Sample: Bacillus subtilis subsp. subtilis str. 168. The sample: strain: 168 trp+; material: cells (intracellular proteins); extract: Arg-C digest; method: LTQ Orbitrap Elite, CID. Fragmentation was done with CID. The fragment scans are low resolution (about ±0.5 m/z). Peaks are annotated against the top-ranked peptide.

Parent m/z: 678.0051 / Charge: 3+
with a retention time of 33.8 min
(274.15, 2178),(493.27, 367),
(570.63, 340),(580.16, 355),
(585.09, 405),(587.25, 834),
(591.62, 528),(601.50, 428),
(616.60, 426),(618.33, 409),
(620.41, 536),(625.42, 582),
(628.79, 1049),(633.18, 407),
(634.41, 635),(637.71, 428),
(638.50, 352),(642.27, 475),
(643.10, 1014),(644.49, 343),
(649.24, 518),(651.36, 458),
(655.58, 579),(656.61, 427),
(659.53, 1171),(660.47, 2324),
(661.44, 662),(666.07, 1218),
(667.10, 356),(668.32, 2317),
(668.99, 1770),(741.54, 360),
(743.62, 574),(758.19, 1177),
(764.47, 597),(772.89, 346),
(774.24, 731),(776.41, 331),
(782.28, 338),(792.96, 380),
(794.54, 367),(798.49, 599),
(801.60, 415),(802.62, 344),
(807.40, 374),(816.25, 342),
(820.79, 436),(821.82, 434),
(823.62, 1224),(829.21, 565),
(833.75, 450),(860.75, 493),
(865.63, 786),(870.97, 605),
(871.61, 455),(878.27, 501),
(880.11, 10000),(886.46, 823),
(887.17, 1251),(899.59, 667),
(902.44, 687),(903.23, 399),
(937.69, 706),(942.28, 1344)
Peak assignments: y(2) or b(3) at 274.15, y(14)^3 or b(15)^3 at 587.25, y(10)^2 at 643.10, y(12)^2 at 758.19, y(6) at 764.47, y(13)^2 at 823.62, y(7) at 865.63, y(14)^2 or b(15)^2 at 880.11
Peptide call: SADLMTEKKYTFEVDVR 0.99
Modified residues: none
Elemental formula: C89H142N22O30S
Precursor error: -2.4 ppm
Organism: Bacillus subtilis
Precursor neutral mass: 2030.993 Da